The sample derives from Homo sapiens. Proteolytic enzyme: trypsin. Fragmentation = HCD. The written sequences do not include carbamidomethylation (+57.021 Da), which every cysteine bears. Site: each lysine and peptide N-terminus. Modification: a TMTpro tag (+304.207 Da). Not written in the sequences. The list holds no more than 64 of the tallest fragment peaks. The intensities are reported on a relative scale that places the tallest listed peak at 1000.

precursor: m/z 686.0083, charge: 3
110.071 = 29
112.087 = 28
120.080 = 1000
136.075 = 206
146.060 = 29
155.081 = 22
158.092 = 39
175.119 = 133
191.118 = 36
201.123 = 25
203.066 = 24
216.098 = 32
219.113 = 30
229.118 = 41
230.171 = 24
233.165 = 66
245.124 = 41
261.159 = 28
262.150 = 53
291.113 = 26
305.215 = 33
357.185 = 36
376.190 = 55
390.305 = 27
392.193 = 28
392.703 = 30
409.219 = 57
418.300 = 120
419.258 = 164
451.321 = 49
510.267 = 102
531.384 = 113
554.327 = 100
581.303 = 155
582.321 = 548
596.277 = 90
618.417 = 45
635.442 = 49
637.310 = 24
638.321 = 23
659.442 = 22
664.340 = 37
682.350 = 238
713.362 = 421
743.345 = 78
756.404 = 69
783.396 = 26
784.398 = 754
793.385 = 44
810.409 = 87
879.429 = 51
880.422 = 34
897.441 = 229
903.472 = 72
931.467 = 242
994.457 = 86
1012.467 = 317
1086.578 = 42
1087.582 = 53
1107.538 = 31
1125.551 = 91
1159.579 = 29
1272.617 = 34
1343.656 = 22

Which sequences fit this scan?
NYMAFLDSQTATFSR
Match probability: 99%

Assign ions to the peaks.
{"120.080": "immonium F", "784.398": "b4", "582.321": "b2", "713.362": "b3", "1012.467": "y9", "931.467": "b5", "682.350": "y6", "897.441": "y8", "136.075": "immonium Y", "419.258": "b1", "581.303": "y5", "175.119": "y1", "510.267": "y4", "554.327": "a2", "1125.551": "y10", "810.409": "y7", "994.457": "y9-H2O", "903.472": "a5", "756.404": "a4", "233.165": "FL-CO internal", "409.219": "y3", "262.150": "y2", "879.429": "y8-H2O", "793.385": "y7-NH3", "245.124": "y2-NH3", "229.118": "LD internal", "158.092": "y1-NH3", "664.340": "y6-H2O", "191.118": "AF-CO internal", "1272.617": "y11", "880.422": "y8-NH3", "305.215": "whole tag", "216.098": "SQ internal", "1107.538": "y10-H2O", "219.113": "AF internal", "1159.579": "b7", "112.087": "immonium R-NH3", "261.159": "FL internal", "392.193": "y3-NH3", "201.123": "LD-CO internal", "203.066": "DS internal", "1343.656": "y12"}

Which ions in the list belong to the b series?
b1, b2, b3, b4, b5 and b7.

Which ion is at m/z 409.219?
m/z 409.219 = y3; the last 3 residues (FSR), charge 1+.

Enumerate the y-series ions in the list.
y1, y2, y3, y4, y5, y6, y7, y8, y9, y10, y11 and y12.